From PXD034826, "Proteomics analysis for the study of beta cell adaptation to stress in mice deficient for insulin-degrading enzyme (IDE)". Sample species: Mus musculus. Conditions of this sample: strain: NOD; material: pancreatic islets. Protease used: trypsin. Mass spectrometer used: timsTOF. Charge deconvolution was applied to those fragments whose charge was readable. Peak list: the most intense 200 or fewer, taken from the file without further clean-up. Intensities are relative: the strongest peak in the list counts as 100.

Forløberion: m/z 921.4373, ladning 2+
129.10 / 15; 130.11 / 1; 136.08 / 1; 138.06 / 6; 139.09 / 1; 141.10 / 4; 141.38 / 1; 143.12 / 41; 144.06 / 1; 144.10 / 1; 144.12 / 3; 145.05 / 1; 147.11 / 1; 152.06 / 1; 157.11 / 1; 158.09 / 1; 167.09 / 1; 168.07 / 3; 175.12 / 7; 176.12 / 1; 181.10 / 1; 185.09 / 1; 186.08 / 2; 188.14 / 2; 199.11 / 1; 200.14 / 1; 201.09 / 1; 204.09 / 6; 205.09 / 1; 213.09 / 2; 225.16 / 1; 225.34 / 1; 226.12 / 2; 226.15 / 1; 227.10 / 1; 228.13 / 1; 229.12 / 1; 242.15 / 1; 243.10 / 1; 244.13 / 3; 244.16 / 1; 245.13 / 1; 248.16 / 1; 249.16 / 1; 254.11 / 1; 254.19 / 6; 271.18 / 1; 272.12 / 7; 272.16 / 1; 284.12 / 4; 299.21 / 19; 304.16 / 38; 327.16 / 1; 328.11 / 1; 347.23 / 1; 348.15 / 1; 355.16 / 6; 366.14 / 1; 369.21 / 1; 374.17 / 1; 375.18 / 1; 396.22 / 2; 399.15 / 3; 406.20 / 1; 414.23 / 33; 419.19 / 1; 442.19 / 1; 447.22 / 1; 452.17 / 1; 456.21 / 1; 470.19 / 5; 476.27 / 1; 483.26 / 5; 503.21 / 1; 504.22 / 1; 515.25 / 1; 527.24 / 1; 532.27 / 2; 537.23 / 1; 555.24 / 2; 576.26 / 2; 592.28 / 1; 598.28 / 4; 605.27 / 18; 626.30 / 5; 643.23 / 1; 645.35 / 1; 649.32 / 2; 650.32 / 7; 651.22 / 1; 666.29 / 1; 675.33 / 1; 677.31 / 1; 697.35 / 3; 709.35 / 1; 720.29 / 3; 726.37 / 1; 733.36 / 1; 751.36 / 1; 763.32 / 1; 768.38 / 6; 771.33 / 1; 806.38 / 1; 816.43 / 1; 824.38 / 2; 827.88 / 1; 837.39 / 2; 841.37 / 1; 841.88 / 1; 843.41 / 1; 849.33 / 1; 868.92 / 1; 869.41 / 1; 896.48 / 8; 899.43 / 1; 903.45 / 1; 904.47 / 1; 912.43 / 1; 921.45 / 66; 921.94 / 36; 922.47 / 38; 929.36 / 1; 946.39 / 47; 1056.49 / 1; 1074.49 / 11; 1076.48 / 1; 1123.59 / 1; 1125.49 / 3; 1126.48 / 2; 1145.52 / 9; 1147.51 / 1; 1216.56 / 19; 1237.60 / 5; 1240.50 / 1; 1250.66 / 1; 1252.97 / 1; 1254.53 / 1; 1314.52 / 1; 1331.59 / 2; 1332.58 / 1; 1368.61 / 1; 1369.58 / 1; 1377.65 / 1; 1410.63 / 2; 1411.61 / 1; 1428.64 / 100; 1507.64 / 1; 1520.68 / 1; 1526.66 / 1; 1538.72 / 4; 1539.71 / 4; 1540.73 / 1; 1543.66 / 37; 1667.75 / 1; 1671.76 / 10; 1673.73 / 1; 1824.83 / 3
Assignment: [+57.0215]-IKDPDAAKPEDWDER [0.80]
Measured neutral mass: 1840.860 Da
Fragment matches: 175.12 y1 +R, 304.16 y2 +E, 419.19 y3 +D, 605.27 y4 +W, 720.29 y5 +D, 849.33 y6 +E, 946.39 y7 +P, 1074.49 y8 +K, 1145.52 y9 +A, 1216.56 y10 +A, 1331.59 y11 +D, 666.29 y11^2, 1428.64 y12 +P, 1543.66 y13 +D, 1671.76 y14 +K, 299.21 b2 +[+57.0215]-IK, 414.23 b3 +D, 697.35 b6 +PDA, 768.38 b7 +A, 896.48 b8 +K, 1237.60 b11 +PED, 1538.72 b13 +WD, 1667.75 b14 +E, 157.11 y1-H2O, 158.09 y1-NH3, 929.36 y7-NH3, 1410.63 y12-H2O, 1411.61 y12-NH3, 763.32 y13-H2O^2, 827.88 y14-NH3^2, 396.22 b3-H2O, 751.36 b7-NH3, 143.12 a1, 912.43 p-H2O^2, 185.09 int. DP-CO, 199.11 int. PE-CO, 200.14 int. AK, 213.09 int. DP, 226.15 int. KP, 227.10 int. PE, 244.13 int. KD, 271.18 int. AAK, 284.12 int. PDA, 328.11 int. DPD, 355.16 int. PDAA, 399.15 int. DPDA, 456.21 int. KDPD, 483.26 int. PDAAK, 144.12 a1 13C, 176.12 y1 13C, 245.13 int. KD 13C